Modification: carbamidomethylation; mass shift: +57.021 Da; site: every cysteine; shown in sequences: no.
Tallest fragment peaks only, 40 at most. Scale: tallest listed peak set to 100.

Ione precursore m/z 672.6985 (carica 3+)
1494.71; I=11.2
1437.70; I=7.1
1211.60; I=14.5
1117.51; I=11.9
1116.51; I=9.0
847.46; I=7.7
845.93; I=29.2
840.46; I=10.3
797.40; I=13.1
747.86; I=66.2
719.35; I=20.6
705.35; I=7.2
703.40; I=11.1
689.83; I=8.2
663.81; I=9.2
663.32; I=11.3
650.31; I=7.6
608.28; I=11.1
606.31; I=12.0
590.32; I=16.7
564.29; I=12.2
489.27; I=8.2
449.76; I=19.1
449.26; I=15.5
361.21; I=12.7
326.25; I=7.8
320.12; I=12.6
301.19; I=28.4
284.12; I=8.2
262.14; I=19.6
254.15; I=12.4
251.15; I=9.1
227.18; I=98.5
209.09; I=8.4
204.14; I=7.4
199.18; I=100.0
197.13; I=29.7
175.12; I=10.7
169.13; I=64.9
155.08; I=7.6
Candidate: LIVPVGPEGGEQHLTQVDK (0.99)
Modified residues: none | Calculated mass: 2015.0688 Da | Explained intensity: 76% | Bonds covered: 12 of 18
Ions assigned:
1494.71; I=11.2 (y14)
1437.70; I=7.1 (y13)
1211.60; I=14.5 (y11)
1117.51; I=11.9 (n/a)
1116.51; I=9.0 (n/a)
847.46; I=7.7 (n/a)
845.93; I=29.2 (y16²⁺)
840.46; I=10.3 (y7)
797.40; I=13.1 (y15²⁺)
747.86; I=66.2 (y14²⁺)
719.35; I=20.6 (y13²⁺)
705.35; I=7.2 (n/a)
703.40; I=11.1 (y6)
689.83; I=8.2 (n/a)
663.81; I=9.2 (n/a)
663.32; I=11.3 (n/a)
650.31; I=7.6 (n/a)
608.28; I=11.1 (n/a)
606.31; I=12.0 (y11²⁺)
590.32; I=16.7 (y5)
564.29; I=12.2 (y16³⁺)
489.27; I=8.2 (y4)
449.76; I=19.1 (n/a)
449.26; I=15.5 (n/a)
361.21; I=12.7 (y3)
326.25; I=7.8 (b3)
320.12; I=12.6 (n/a)
301.19; I=28.4 (n/a)
284.12; I=8.2 (int(GPE))
262.14; I=19.6 (y2)
254.15; I=12.4 (int(PVG))
251.15; I=9.1 (int(HL))
227.18; I=98.5 (b2)
209.09; I=8.4 (n/a)
204.14; I=7.4 (n/a)
199.18; I=100.0 (a2)
197.13; I=29.7 (int(VP))
175.12; I=10.7 (n/a)
169.13; I=64.9 (int(VP-CO))
155.08; I=7.6 (int(GP))

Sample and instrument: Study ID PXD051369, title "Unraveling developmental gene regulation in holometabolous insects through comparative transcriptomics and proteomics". Biological source: Bombyx mori. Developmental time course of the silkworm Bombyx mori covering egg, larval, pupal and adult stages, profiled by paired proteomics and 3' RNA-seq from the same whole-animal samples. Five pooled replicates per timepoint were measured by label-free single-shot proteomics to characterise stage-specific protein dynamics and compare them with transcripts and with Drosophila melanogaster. Recorded for this sample: material: whole animal; time: egg, freshly laid (white); stage: egg. The proteins had been digested by trypsin. The mass spectrometer used was Orbitrap Exploris 480, with HCD as the fragmentation method.